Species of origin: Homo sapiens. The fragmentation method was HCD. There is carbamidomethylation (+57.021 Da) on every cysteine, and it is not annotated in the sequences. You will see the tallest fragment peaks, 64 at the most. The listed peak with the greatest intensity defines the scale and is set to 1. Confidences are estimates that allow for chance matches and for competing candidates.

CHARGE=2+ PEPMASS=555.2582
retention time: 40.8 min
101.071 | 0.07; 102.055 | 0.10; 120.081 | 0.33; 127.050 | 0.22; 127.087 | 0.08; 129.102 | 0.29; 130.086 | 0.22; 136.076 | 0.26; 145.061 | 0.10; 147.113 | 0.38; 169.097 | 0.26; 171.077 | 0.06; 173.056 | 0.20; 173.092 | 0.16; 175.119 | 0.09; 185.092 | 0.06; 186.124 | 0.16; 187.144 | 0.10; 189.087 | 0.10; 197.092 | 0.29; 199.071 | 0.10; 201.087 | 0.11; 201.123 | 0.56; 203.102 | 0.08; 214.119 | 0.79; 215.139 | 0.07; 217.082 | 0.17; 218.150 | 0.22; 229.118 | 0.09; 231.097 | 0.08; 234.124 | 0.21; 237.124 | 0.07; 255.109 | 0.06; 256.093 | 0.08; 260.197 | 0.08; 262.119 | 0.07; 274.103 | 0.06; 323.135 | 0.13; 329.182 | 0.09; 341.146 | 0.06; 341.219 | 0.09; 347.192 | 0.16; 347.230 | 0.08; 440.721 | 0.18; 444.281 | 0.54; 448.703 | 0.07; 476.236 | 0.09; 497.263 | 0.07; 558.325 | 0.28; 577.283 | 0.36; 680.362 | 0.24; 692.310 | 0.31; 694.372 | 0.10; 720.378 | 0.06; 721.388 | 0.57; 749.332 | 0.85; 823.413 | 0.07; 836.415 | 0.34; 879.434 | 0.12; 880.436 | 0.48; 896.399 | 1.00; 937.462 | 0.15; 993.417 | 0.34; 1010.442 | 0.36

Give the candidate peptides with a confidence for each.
{"VNFGDTEEAK": 0.99}

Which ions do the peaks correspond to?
{"102.055": "E immonium", "120.081": "F immonium", "129.102": "y1-H2O", "130.086": "y1-NH3", "145.061": "GD-CO internal", "147.113": "y1", "173.056": "GD internal", "173.092": "EA-CO internal", "186.124": "a2", "189.087": "DT-CO internal", "197.092": "b2-NH3", "199.071": "DT-H2O internal", "201.087": "EA internal", "201.123": "y2-NH3", "203.102": "TE-CO internal", "214.119": "b2", "217.082": "DT internal", "218.150": "y2", "231.097": "TE internal", "234.124": "NF-CO internal", "256.093": "GDT-H2O internal", "262.119": "NF internal", "274.103": "GDT internal", "329.182": "y3-H2O", "347.192": "y3", "448.703": "y8++", "476.236": "y4", "577.283": "y5", "692.310": "y6", "749.332": "y7", "896.399": "y8", "993.417": "y9-NH3", "1010.442": "y9"}

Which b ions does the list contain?
b2.